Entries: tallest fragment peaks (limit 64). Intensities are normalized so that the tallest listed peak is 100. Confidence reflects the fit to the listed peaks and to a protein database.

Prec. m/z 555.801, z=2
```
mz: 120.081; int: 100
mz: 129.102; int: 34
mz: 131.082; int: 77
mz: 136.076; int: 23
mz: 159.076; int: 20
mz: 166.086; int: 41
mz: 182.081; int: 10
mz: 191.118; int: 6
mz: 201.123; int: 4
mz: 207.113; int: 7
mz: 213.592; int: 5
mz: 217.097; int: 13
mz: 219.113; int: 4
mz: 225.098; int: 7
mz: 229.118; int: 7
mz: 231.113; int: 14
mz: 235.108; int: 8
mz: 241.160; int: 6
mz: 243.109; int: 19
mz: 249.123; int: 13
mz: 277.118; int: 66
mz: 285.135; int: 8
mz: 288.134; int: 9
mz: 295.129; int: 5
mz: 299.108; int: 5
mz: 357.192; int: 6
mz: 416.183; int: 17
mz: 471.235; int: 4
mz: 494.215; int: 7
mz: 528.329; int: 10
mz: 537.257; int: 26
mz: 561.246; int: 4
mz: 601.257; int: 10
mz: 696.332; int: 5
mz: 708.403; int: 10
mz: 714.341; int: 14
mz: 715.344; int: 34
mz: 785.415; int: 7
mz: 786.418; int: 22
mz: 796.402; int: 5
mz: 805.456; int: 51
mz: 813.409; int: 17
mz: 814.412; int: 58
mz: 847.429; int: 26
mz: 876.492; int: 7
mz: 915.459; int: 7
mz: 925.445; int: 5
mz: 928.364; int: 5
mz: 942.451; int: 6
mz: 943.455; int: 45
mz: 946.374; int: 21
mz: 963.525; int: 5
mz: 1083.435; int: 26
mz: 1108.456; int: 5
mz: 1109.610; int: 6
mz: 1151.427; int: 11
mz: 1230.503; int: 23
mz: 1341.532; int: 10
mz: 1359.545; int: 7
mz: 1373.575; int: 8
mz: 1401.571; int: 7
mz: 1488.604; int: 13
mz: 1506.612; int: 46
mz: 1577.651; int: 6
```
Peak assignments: {"y(1)": 182.081, "y(6)": 708.403, "y(7)": 805.456, "y(8)": 876.492, "y(9)": 963.525, "b(2)": 235.108, "b(2)-H2O": 217.097, "b(3)-H2O": 288.134, "a(2)": 207.113, "immonium F": 120.081, "immonium Y": 136.076}
Peptide candidates:
  FSAPSALRVY [99%]
Chemical formula: C52H79N13O14 | Bonds covered: 5 of 9 | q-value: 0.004 | Source protein: Serine/threonine-protein phosphatase 2A regulatory subunit B'' subunit gamma (PPP2R3C, Q969Q6) | Protein positions: 270-279 | Order not shown by the fragments: S5-V9

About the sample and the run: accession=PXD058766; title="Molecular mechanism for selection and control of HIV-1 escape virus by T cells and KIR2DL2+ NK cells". Species in the dataset: Homo sapiens and Human immunodeficiency virus 1. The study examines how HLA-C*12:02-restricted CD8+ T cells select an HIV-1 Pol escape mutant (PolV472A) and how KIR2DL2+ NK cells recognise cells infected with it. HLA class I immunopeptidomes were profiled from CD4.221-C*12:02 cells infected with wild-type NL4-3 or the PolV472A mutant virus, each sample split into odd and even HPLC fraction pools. The sample: strain: CD4.221-C*12:02; material: B lymphoblastoid cells; treatment: HIV-1 NL4-3 PolV472A infection; genotype: virus Pol V472A mutant; time: 3 days post infection; extract: HLA class I peptides (W6/32 immunoprecipitation); fraction: odd fraction pool. Digestion protocol: none (no protease). Data were collected on Q Exactive HF.